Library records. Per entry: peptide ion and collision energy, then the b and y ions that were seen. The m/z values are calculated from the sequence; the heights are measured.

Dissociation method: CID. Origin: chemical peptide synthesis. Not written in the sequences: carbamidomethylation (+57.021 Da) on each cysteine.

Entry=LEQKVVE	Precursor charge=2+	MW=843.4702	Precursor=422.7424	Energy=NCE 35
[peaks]
[148.060] 22 <y1>,
[243.134] 51 <b2>,
[247.129] 14 <y2>,
[301.679] 1 <y5 2+>,
[349.216] 7 <b6 2+>,
[366.200] 2 <y6 2+>,
[371.193] 5 <b3>,
[474.292] 10 <y4>,
[499.287] 5 <b4>,
[598.356] 16 <b5>,
[602.351] 100 <y5>,
[697.424] 56 <b6>,
[731.393] 10 <y6>

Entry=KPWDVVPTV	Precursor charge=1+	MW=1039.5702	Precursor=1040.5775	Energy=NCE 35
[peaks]
[316.187] 1 <y3>,
[412.234] 2 <b3>,
[527.261] 5 <b4>,
[626.330] 11 <b5>,
[725.398] 100 <b6>,
[815.430] 2 <y7>,
[822.451] 2 <b7>,
[912.483] 1 <y8>,
[923.499] 5 <b8>

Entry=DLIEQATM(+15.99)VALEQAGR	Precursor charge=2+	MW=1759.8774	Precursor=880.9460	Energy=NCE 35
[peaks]
[303.178] 10 <y3>,
[342.202] 5 <b3>,
[422.238] 5 <y8 2+>,
[431.236] 50 <y4>,
[471.245] 10 <b4>,
[546.279] 5 <y10 2+>,
[560.279] 92 <y5>,
[581.798] 5 <y11 2+>,
[599.304] 12 <b5>,
[670.341] 20 <b6>,
[673.363] 100 <y6>,
[710.348] 12 <y13 2+>,
[744.400] 98 <y7>,
[766.891] 20 <y14 2+>,
[771.388] 25 <b7>,
[823.433] 22 <y15 2+>,
[843.468] 50 <y8>,
[918.424] 25 <b8>,
[990.504] 20 <y9>,
[1017.492] 50 <b9>,
[1088.529] 55 <b10>,
[1091.551] 55 <y10>,
[1162.589] 40 <y11>,
[1201.613] 70 <b11>,
[1290.647] 35 <y12>,
[1330.656] 58 <b12>,
[1419.690] 12 <y13>,
[1458.714] 18 <b13>,
[1529.752] 32 <b14>,
[1586.773] 12 <b15>

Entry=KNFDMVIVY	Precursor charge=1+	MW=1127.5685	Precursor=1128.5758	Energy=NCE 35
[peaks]
[493.302] 1 <y4>,
[505.241] 6 <b4>,
[636.281] 3 <b5>,
[735.349] 20 <b6>,
[848.433] 40 <b7>,
[947.502] 100 <b8>

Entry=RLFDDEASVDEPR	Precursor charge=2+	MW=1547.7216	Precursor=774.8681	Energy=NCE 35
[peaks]
[272.172] 47 <y2>,
[401.214] 29 <y3>,
[417.261] 2 <b3>,
[516.241] 3 <y4>,
[532.288] 50 <b4>,
[615.310] 2 <y5>,
[647.315] 48 <b5>,
[702.342] 3 <y6>,
[847.394] 3 <b7>,
[902.421] 42 <y8>,
[934.427] 3 <b8>,
[1017.448] 56 <y9>,
[1033.495] 4 <b9>,
[1132.475] 4 <y10>,
[1148.522] 100 <b10>,
[1277.564] 72 <b11>,
[1279.544] 4 <y11>,
[1374.617] 1 <b12>,
[1392.628] 5 <y12>

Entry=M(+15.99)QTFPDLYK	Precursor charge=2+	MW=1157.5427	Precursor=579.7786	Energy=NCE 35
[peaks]
[276.101] 34 <b2>,
[310.176] 12 <y2>,
[318.174] 3 <y5 2+>,
[377.149] 20 <b3>,
[423.260] 20 <y3>,
[442.232] 1 <y7 2+>,
[506.261] 26 <y8 2+>,
[524.217] 16 <b4>,
[538.287] 15 <y4>,
[635.340] 71 <y5>,
[736.297] 8 <b6>,
[782.408] 60 <y6>,
[849.381] 5 <b7>,
[883.456] 100 <y7>,
[1011.515] 3 <y8>,
[1012.444] 7 <b8>

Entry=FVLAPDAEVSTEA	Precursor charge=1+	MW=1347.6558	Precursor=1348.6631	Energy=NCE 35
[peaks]
[431.265] 2 <b4>,
[528.318] 1 <b5>,
[643.345] 2 <b6>,
[706.325] 2 <y7>,
[714.382] 5 <b7>,
[843.425] 23 <b8>,
[918.405] 58 <y9>,
[942.493] 56 <b9>,
[989.442] 36 <y10>,
[1029.525] 18 <b10>,
[1102.526] 18 <y11>,
[1130.573] 18 <b11>,
[1259.615] 100 <b12>